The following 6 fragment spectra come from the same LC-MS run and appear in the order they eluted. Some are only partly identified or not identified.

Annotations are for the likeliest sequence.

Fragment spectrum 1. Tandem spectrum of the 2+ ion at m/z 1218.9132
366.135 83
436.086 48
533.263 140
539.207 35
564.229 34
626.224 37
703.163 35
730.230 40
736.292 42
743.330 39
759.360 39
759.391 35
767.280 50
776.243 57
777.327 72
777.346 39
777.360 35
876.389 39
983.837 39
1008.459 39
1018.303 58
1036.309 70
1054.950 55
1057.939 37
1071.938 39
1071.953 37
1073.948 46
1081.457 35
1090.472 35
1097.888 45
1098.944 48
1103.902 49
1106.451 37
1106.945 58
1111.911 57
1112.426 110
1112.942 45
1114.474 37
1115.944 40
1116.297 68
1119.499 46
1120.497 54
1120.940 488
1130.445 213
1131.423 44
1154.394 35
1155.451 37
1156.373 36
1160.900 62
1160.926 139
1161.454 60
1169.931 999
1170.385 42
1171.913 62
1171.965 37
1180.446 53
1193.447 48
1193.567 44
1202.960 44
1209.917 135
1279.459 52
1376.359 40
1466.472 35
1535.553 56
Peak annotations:
  533.26 y5
  777.35 y7
  1119.50 y10
  539.21 b4
  626.22 b5
  1036.31 b9
  1018.30 b9-H2O
  1169.93 parent-H3PO4²⁺
  1209.92 parent-H2O²⁺
  1120.50 y10+i
ID: RQS[Phospho]SSS[Phospho]AGDS[Phospho]DGEREDSAAER (prob. 0.20) or RQSSS[Phospho]S[Phospho]AGDS[Phospho]DGEREDSAAER (prob. 0.15) or RQSS[Phospho]SS[Phospho]AGDS[Phospho]DGEREDSAAER (prob. 0.15) or RQS[Phospho]S[Phospho]SSAGDS[Phospho]DGEREDSAAER (prob. 0.05)

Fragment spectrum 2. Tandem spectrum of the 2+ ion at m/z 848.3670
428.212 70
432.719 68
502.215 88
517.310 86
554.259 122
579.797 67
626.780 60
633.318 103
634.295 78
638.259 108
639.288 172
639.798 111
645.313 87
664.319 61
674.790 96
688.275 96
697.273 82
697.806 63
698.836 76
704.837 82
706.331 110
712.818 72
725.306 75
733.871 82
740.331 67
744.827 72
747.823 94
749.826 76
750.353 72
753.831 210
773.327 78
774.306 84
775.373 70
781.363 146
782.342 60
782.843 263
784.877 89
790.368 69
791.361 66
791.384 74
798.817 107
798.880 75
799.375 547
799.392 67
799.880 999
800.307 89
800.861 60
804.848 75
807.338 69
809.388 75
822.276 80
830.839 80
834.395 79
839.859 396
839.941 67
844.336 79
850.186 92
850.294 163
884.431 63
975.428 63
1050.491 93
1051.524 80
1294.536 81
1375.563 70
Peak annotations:
  706.33 y7
  834.40 y8
  664.32 y12²⁺
  747.82 y13²⁺
  804.85 y14²⁺
  753.83 b13²⁺
  782.34 b14²⁺
  698.84 y13-H3PO4²⁺
  844.34 b7-H2O
  554.26 b10-H3PO4²⁺
  638.26 b11-NH3²⁺
  1375.56 b12-H2O
  688.28 b12-H2O²⁺
  704.84 b13-H3PO4²⁺
  744.83 b13-H2O²⁺
  773.33 b14-H2O²⁺
  799.38 parent-H3PO4²⁺
  839.86 parent-NH3²⁺
  799.88 parent-H3PO4²⁺+i
ID: SNS[Phospho]LDKHQQSSTLGN (prob. 0.55) or S[Phospho]NSLDKHQQSSTLGN (prob. 0.25) or SNSLDKHQQS[Phospho]STLGN (prob. 0.05)

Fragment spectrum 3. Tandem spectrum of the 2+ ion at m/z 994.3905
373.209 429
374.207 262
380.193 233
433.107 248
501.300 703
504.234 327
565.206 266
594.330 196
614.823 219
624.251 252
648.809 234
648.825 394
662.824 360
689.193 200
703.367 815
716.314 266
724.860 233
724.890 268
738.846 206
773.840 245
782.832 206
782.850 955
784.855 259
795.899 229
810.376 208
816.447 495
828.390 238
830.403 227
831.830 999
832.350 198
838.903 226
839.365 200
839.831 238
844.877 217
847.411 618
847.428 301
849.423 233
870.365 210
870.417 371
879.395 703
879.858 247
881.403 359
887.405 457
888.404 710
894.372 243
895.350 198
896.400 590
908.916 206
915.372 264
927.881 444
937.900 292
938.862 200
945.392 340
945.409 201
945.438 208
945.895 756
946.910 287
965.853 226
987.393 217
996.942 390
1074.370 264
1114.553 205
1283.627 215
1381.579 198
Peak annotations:
  373.21 y3
  501.30 y4
  703.37 y6
  816.45 y7
  831.83 y14-H3PO4²⁺
  565.21 b5-H3PO4
  1074.37 b9-H3PO4
  945.39 parent-H3PO4²⁺
  945.90 parent-H3PO4²⁺+i
ID: NLTS[Phospho]S[Phospho]S[Phospho]LNDISDKPEK (prob. 0.40) or NLT[Phospho]SS[Phospho]S[Phospho]LNDISDKPEK (prob. 0.25) or NLT[Phospho]S[Phospho]SS[Phospho]LNDISDKPEK (prob. 0.15)

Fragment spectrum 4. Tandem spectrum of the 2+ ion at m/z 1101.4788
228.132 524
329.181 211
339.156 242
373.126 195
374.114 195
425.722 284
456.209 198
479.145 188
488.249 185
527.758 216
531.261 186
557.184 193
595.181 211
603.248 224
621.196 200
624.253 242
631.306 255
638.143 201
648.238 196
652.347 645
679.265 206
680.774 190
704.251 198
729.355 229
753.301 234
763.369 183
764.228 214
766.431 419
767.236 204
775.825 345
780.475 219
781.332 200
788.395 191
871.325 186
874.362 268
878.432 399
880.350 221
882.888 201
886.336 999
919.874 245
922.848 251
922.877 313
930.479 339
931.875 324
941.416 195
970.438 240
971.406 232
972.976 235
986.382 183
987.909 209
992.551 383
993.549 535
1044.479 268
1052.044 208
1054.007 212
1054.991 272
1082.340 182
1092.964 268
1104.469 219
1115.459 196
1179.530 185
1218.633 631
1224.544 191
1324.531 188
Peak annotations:
  621.20 y5
  987.91 y17²⁺
  228.13 b2
  780.48 b7
  992.55 b9
  1218.63 b11
  970.44 b17²⁺
  374.11 y3-H2O
  886.34 y8-H3PO4
  1324.53 y12-H3PO4
  922.88 y16-NH3²⁺
  1092.96 parent-NH3²⁺
ID: VQIPVSRPDPEPVS[Phospho]DNEED (prob. 0.75)

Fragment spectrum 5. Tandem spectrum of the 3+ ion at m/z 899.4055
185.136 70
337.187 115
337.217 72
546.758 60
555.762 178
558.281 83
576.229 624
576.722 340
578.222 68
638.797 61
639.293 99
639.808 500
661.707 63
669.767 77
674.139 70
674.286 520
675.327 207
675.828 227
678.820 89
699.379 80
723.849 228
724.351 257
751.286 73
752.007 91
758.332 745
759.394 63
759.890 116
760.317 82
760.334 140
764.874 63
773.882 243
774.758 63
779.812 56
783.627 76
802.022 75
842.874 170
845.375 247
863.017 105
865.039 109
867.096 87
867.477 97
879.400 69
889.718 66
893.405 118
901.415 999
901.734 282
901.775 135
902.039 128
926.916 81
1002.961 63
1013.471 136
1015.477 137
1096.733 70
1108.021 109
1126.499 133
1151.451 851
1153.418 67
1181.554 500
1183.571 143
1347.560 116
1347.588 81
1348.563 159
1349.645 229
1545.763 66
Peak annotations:
  751.29 y6
  1151.45 y10
  576.23 y10²⁺
  1347.56 y12
  674.29 y12²⁺
  758.33 y14²⁺
  845.38 b8
  1013.47 b10
  1181.55 b12
  1349.65 b14
  1545.76 b16
  893.41 parent-H2O³⁺
  337.19 int(PAPA)
  1348.56 y12+i
ID: LSTT[Phospho]PPPAPAPAPAPVPSTDEC[Carbamidomethyl]EDAK (prob. 0.40) or LS[Phospho]TTPPPAPAPAPAPVPSTDEC[Carbamidomethyl]EDAK (prob. 0.10) or LST[Phospho]TPPPAPAPAPAPVPSTDEC[Carbamidomethyl]EDAK (prob. 0.05)

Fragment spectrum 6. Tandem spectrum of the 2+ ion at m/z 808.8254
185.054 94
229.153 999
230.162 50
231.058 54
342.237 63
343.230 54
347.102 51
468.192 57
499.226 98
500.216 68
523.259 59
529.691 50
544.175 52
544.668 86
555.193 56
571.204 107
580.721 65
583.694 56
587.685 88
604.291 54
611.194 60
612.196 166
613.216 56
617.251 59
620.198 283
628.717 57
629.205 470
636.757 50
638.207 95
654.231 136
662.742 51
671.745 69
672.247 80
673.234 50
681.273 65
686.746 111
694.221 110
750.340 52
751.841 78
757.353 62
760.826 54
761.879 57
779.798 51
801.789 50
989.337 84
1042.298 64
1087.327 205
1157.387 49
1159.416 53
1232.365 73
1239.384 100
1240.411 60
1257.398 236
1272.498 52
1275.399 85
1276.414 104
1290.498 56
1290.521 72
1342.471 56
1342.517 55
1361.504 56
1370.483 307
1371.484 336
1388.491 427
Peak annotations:
  229.15 y2
  342.24 y3
  694.22 b6
  1087.33 b9
  544.18 b9²⁺
  587.69 b10²⁺
  1275.40 b11
  638.21 b11²⁺
  1388.49 b12
  1257.40 b11-H2O
  629.21 b11-H2O²⁺
  1290.52 b12-H3PO4
  1370.48 b12-H2O
  231.06 int(DD)
  1371.48 b12-H2O+i
ID: S[Phospho]QSSHSYDDSTLPL (prob. 0.25) or SQSS[Phospho]HSYDDSTLPL (prob. 0.10) or SQSSHSY[Phospho]DDSTLPL (prob. 0.10) or SQSSHS[Phospho]YDDSTLPL (prob. 0.05)

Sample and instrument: Material from Homo sapiens was analysed. Digestion protease: trypsin. Instrument | autoflex.